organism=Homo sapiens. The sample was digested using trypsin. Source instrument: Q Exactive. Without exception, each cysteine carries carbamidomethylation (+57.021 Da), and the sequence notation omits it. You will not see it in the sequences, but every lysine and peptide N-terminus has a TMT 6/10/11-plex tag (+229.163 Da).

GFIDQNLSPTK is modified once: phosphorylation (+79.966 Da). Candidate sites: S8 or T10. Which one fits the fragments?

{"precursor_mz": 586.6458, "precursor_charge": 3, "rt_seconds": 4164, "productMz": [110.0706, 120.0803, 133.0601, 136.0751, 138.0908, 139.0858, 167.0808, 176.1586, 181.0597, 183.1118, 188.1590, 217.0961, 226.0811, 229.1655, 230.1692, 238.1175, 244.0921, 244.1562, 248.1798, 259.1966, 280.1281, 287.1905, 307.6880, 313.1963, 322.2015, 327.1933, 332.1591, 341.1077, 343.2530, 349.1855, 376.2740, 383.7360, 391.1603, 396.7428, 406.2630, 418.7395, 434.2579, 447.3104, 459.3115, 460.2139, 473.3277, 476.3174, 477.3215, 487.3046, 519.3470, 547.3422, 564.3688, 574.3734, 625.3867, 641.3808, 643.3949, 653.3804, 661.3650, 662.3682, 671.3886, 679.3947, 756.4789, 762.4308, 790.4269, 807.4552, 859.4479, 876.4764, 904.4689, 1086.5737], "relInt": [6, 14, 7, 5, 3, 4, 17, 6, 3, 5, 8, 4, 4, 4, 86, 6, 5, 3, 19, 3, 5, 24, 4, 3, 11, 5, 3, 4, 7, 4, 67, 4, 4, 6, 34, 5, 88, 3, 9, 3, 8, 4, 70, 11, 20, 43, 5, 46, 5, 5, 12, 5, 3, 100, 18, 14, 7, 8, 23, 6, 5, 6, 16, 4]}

The site is S8: GFIDQNLS(ph)PTK. Placement on S8 fits y2 at 477.3215 and y3 at 574.3734; placement on T10 does not.

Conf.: 0.99
Interpreted peaks: b4 at 662.3682; b2 at 434.2579; cleaved tag at 230.1692; y2 at 477.3215; y1 at 376.2740; y3 at 574.3734; b3 at 547.3422; a2 at 406.2630; b1 at 287.1905; b5 at 790.4269; a3 at 519.3470; b6 at 904.4689; immonium F at 120.0803; y4-98 at 643.3949; y4-98^2 at 322.2015; y2-18 at 459.3115; a5 at 762.4308; y5-98 at 756.4789; a6 at 876.4764; int(DQ) at 244.0921; b8-98 at 1086.5737; a1 at 259.1966